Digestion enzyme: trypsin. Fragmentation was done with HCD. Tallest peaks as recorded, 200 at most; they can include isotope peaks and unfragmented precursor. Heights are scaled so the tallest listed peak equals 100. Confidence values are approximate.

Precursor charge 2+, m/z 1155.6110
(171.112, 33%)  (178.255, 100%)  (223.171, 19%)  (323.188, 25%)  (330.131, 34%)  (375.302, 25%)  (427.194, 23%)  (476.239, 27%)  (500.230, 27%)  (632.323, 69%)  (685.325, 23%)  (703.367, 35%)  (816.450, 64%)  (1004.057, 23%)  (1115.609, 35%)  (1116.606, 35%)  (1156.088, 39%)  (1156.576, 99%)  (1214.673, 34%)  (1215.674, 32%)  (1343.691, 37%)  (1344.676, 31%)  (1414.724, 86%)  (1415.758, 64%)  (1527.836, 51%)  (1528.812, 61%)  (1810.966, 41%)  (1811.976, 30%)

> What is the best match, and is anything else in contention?
VAVDDPSVLAEVEAVLAGVEAEK [99%]

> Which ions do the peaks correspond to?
{"171.112": "b2", "330.131": "internal VDD", "476.239": "y4", "500.230": "b5", "632.323": "y6", "703.367": "y7", "816.450": "y8", "1115.609": "y11", "1116.606": "y11 isotope", "1214.673": "y12", "1215.674": "y12 isotope", "1343.691": "y13", "1414.724": "y14", "1527.836": "y15", "1810.966": "y18", "1811.976": "y18 isotope"}

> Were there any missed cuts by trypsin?
No missed cleavages.